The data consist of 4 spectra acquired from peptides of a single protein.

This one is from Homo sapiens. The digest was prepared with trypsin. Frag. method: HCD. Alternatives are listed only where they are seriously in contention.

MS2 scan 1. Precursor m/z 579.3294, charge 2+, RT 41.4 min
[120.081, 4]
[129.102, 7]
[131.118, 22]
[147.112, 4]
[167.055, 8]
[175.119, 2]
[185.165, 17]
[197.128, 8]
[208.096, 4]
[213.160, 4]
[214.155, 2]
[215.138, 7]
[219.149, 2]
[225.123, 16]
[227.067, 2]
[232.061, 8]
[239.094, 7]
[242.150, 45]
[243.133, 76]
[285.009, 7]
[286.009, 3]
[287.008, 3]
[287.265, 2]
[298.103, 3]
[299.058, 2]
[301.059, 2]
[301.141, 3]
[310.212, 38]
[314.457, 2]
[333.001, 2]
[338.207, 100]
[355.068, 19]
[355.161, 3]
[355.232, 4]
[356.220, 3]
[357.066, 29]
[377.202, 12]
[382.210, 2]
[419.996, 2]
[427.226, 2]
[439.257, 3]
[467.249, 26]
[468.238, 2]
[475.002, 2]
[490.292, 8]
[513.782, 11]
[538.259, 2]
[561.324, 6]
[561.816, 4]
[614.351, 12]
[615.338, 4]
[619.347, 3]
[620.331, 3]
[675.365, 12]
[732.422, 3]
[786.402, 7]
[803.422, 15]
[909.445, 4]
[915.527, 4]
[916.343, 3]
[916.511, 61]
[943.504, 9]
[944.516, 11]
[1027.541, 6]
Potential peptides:
- LQLQNALTQ(deam)K [99%]
What each peak is:
[120.081, 4] ?
[129.102, 7] y1-H2O+
[131.118, 22] ?
[147.112, 4] y1+
[167.055, 8] ?
[175.119, 2] ?
[185.165, 17] ?
[197.128, 8] int LT-H2O
[208.096, 4] ?
[213.160, 4] ?
[214.155, 2] a2+
[215.138, 7] int LT
[219.149, 2] ?
[225.123, 16] b2-NH3+
[227.067, 2] ?
[232.061, 8] ?
[239.094, 7] ?
[242.150, 45] b2+
[243.133, 76] ?
[285.009, 7] ?
[286.009, 3] ?
[287.008, 3] ?
[287.265, 2] ?
[298.103, 3] ?
[299.058, 2] ?
[301.059, 2] ?
[301.141, 3] ?
[310.212, 38] ?
[314.457, 2] ?
[333.001, 2] ?
[338.207, 100] b3-NH3+
[355.068, 19] ?
[355.161, 3] ?
[355.232, 4] b3+
[356.220, 3] ?
[357.066, 29] ?
[377.202, 12] y3+
[382.210, 2] ?
[419.996, 2] ?
[427.226, 2] int LQNA
[439.257, 3] ?
[467.249, 26] ?
[468.238, 2] ?
[475.002, 2] ?
[490.292, 8] y4+
[513.782, 11] y9-H2O++
[538.259, 2] ?
[561.324, 6] y5+
[561.816, 4] ?
[614.351, 12] ?
[615.338, 4] ?
[619.347, 3] ?
[620.331, 3] ?
[675.365, 12] y6+
[732.422, 3] ?
[786.402, 7] y7-NH3+
[803.422, 15] y7+
[909.445, 4] ?
[915.527, 4] ?
[916.343, 3] ?
[916.511, 61] y8+
[943.504, 9] ?
[944.516, 11] ?
[1027.541, 6] y9-NH3+

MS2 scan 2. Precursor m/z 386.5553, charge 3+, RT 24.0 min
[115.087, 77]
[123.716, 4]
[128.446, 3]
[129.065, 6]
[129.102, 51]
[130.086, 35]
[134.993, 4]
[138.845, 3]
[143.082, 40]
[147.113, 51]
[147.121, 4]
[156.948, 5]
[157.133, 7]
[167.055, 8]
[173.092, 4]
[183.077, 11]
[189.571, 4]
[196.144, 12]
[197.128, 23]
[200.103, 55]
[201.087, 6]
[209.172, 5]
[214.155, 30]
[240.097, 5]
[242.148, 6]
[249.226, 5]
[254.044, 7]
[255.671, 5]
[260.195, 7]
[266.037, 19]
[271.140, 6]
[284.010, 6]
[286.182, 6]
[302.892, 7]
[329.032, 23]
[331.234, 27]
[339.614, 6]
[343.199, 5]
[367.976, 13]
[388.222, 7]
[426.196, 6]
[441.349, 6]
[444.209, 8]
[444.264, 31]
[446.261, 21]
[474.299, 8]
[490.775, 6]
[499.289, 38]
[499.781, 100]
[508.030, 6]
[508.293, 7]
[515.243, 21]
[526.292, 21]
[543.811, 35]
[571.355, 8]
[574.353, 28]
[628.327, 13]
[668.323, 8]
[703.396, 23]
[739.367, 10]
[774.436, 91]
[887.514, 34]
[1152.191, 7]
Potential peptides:
- AAQIAEKDAIK [99%]
What each peak is:
[115.087, 77] a2+
[123.716, 4] ?
[128.446, 3] ?
[129.065, 6] ?
[129.102, 51] y1-H2O+
[130.086, 35] y1-NH3+
[134.993, 4] ?
[138.845, 3] ?
[143.082, 40] b2+
[147.113, 51] y1+
[147.121, 4] ?
[156.948, 5] ?
[157.133, 7] ?
[167.055, 8] ?
[173.092, 4] int AE-CO
[183.077, 11] int AE-H2O
[189.571, 4] ?
[196.144, 12] ?
[197.128, 23] ?
[200.103, 55] int AQ
[201.087, 6] int AE
[209.172, 5] ?
[214.155, 30] int QI-CO
[240.097, 5] ?
[242.148, 6] int QI
[249.226, 5] ?
[254.044, 7] ?
[255.671, 5] ?
[260.195, 7] y2+
[266.037, 19] ?
[271.140, 6] b3+
[284.010, 6] ?
[286.182, 6] ?
[302.892, 7] ?
[329.032, 23] ?
[331.234, 27] y3+
[339.614, 6] ?
[343.199, 5] y6-H2O++
[367.976, 13] ?
[388.222, 7] ?
[426.196, 6] ?
[441.349, 6] ?
[444.209, 8] int AEKD
[444.264, 31] y8++
[446.261, 21] y4+
[474.299, 8] ?
[490.775, 6] ?
[499.289, 38] y9-H2O++
[499.781, 100] y9-NH3++
[508.030, 6] ?
[508.293, 7] y9++
[515.243, 21] ?
[526.292, 21] ?
[543.811, 35] y10++
[571.355, 8] ?
[574.353, 28] y5+
[628.327, 13] ?
[668.323, 8] ?
[703.396, 23] y6+
[739.367, 10] ?
[774.436, 91] y7+
[887.514, 34] y8+
[1152.191, 7] ?

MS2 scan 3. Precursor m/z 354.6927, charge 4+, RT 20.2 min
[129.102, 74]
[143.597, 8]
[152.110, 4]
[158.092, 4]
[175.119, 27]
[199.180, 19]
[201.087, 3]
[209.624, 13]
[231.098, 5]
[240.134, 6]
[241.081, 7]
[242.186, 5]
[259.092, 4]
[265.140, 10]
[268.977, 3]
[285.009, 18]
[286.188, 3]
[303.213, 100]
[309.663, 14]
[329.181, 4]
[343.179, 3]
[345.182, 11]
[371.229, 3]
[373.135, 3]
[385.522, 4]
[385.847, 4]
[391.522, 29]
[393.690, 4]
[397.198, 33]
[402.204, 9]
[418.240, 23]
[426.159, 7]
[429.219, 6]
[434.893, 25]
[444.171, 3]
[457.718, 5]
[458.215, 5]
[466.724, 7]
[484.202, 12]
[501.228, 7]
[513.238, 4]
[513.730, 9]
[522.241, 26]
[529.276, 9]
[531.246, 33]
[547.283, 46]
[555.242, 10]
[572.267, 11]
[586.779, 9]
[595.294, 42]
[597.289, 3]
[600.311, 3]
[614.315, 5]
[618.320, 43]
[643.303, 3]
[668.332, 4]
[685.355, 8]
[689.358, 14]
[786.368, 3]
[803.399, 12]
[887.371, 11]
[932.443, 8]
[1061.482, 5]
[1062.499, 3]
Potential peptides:
- IIKEENAAEDKR [99%]
What each peak is:
[129.102, 74] ?
[143.597, 8] y2-NH3++
[152.110, 4] y2++
[158.092, 4] y1-NH3+
[175.119, 27] y1+
[199.180, 19] a2+
[201.087, 3] int AE
[209.624, 13] y3++
[231.098, 5] int EE-CO
[240.134, 6] ?
[241.081, 7] int EE-H2O
[242.186, 5] int IK
[259.092, 4] int EE
[265.140, 10] y4-H2O++
[268.977, 3] ?
[285.009, 18] ?
[286.188, 3] y2-NH3+
[303.213, 100] y2+
[309.663, 14] y5++
[329.181, 4] ?
[343.179, 3] ?
[345.182, 11] y6++
[371.229, 3] int IKE
[373.135, 3] int EEN
[385.522, 4] ?
[385.847, 4] ?
[391.522, 29] ?
[393.690, 4] y7-NH3++
[397.198, 33] y10+++
[402.204, 9] y7++
[418.240, 23] y3+
[426.159, 7] ?
[429.219, 6] ?
[434.893, 25] y11+++
[444.171, 3] int EENA
[457.718, 5] y8-H2O++
[458.215, 5] y8-NH3++
[466.724, 7] y8++
[484.202, 12] ?
[501.228, 7] int KEEN
[513.238, 4] ?
[513.730, 9] ?
[522.241, 26] y9-H2O++
[529.276, 9] y4-H2O+
[531.246, 33] y9++
[547.283, 46] y4+
[555.242, 10] ?
[572.267, 11] ?
[586.779, 9] y10-NH3++
[595.294, 42] y10++
[597.289, 3] ?
[600.311, 3] y5-H2O+
[614.315, 5] ?
[618.320, 43] y5+
[643.303, 3] ?
[668.332, 4] ?
[685.355, 8] ?
[689.358, 14] y6+
[786.368, 3] y7-NH3+
[803.399, 12] y7+
[887.371, 11] ?
[932.443, 8] y8+
[1061.482, 5] y9+
[1062.499, 3] ?

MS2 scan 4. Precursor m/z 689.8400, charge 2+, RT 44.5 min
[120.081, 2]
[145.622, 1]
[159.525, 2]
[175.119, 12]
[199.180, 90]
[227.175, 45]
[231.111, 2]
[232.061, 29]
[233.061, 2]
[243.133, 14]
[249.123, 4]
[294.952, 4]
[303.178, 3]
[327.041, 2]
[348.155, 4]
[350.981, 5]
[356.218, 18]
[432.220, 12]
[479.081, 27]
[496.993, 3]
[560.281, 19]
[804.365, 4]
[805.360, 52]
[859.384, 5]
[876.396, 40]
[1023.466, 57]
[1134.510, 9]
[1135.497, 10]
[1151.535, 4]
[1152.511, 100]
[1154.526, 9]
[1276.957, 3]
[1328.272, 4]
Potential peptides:
- IIEFANMQQ(deam)QR [90%]
- IIEFANMQQQ(deam)R [5%]
The fragments leave the site open.
What each peak is for the first candidate:
[120.081, 2] Imm-F
[145.622, 1] ?
[159.525, 2] ?
[175.119, 12] y1+
[199.180, 90] a2+
[227.175, 45] b2+
[231.111, 2] ?
[232.061, 29] ?
[233.061, 2] ?
[243.133, 14] int IE
[249.123, 4] ?
[294.952, 4] ?
[303.178, 3] y2+
[327.041, 2] ?
[348.155, 4] int EFA
[350.981, 5] ?
[356.218, 18] b3+
[432.220, 12] y3+
[479.081, 27] ?
[496.993, 3] ?
[560.281, 19] y4+
[804.365, 4] ?
[805.360, 52] y6+
[859.384, 5] ?
[876.396, 40] y7+
[1023.466, 57] y8+
[1134.510, 9] ?
[1135.497, 10] ?
[1151.535, 4] ?
[1152.511, 100] y9+
[1154.526, 9] ?
[1276.957, 3] ?
[1328.272, 4] ?

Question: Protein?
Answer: Meiosis-specific nuclear structural protein 1 (MNS1, Q8NEH6).

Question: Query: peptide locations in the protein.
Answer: AAQIAEKDAIK (138-148), IIKEENAAEDKR (169-180), IIEFANMQQQR (270-280), LQLQNALTQK (296-305).

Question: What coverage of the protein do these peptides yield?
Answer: Together they cover 44 out of 495 residues (9%).